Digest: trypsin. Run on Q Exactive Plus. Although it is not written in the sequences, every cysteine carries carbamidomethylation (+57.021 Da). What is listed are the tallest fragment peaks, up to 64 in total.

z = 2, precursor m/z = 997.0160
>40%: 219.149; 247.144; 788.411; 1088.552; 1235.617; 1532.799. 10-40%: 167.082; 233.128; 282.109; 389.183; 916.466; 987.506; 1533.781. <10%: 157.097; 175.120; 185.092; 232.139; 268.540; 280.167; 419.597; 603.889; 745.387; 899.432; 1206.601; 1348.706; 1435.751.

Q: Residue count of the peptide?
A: Peptide length = 18 residues.

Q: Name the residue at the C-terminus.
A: Arginine (R).

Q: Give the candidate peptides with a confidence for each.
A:
1. FVVDPSIFTAQPNTMLGR (confidence 0.99)

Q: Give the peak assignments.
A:
157.10	PS-CO internal
167.08	PS-H2O internal
175.12	y1
185.09	PS internal
219.15	a2
232.14	y2
247.14	b2
788.41	y7
899.43	y8-NH3
916.47	y8
987.51	y9
1088.55	y10
1235.62	y11
1348.71	y12
1435.75	y13
1532.80	y14

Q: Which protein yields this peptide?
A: BTB domain containing 10 (Btbd10, A0A8I6A2B2), residues 186 to 203.

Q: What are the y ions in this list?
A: y1, y2, y7, y8, y9, y10, y11, y12, y13 and y14.